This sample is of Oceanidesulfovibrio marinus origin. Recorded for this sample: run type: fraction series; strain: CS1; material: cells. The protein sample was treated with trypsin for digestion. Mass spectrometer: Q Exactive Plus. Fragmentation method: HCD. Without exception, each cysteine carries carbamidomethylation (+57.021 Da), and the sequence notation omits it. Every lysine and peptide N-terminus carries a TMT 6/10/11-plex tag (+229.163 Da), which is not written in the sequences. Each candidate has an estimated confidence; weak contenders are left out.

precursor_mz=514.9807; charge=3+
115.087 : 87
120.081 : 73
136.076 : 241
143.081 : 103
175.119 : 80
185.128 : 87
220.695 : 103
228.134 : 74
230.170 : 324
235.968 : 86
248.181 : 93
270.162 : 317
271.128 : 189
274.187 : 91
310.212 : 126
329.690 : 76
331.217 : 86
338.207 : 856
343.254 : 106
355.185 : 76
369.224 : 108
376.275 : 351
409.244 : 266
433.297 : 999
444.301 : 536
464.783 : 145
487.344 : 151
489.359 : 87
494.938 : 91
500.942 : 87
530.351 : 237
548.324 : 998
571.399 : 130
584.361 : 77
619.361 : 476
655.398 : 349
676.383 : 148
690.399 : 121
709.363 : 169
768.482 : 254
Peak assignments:
- 376.275: y1
- 433.297: y2
- 548.324: y3
- 676.383: y4
- 343.254: b1
- 584.361: b4
- 655.398: b5
- 768.482: b6
- 329.690: y4-H2O 2+
- 230.170: intact tag
Sequence: LPSGAIVQDGK
Match probability: 0.99
Mods: only the fixed ones | Calculated monoisotopic mass: 1541.9183 Da | Precursor mass error: +1.3 ppm | Matched intensity: 41% | Bonds covered: 8 of 10 | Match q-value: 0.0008 | Order not fixed by the main ion series: P2-G4